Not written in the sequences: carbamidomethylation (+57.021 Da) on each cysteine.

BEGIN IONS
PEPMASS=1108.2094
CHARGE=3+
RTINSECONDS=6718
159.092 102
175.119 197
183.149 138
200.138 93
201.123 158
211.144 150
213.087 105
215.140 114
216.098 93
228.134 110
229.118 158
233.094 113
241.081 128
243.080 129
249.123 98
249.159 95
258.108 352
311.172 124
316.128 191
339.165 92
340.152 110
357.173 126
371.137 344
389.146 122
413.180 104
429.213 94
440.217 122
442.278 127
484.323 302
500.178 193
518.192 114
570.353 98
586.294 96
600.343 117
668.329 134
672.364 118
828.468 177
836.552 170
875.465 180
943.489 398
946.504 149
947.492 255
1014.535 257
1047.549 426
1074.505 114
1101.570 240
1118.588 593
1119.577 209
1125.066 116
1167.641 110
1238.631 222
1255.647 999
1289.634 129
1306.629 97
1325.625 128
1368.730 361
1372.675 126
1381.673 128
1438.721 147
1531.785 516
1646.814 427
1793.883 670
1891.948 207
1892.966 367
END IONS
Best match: EMQEVETNLQEVVFDYLHATAFQGTPLGR
Conf.: 99%
Modifications: none
Elemental formula: C147H224N38O48S
Calculated monoisotopic mass: 3321.5976 Da
Intensity explained: 63%
Backbone bonds with an ion: 17 of 28
Source protein: Mitochondrial-processing peptidase subunit beta (g.26414, A0A1B6GLP2)
Residues: 166-194
Order not shown by the fragments: E1-Q3, V5-T7, N8-L9, Q10-V12, F22-Q23, G24-T25, P26-G28
Fragment ions: 1255.65 (y12); 1793.88 (y16); 1118.59 (y11); 1531.79 (y14); 1646.81 (y15); 1047.55 (y10); 1892.97 (y17); 1368.73 (y13); 258.11 (QE internal); 371.14 (b3-H2O); 1101.57 (y11-NH3); 1238.63 (y22^2+); 175.12 (y1); 500.18 (b4-H2O); 875.47 (y8); 201.12 (EV-CO internal); 229.12 (EV internal); 211.14 (PL internal); 946.50 (y9); 183.15 (PL-CO internal); 243.08 (b2-H2O); 442.28 (y4); 357.17 (QEV internal); 389.15 (b3); 600.34 (y6); 1125.07 (y20^2+); 518.19 (b4); 233.09 (a2); 228.13 (NL internal); 200.14 (NL-CO internal); 216.10 (TN internal); 339.17 (QEV-H2O internal)

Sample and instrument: The sample: organism: Cuerna striata; material: spermatostyles (pooled from several males); extract: SDS-PAGE gel slice, in-gel tryptic digest; fraction: gel slice 4. Enzyme: trypsin. Spectrometer: Orbitrap Fusion Lumos.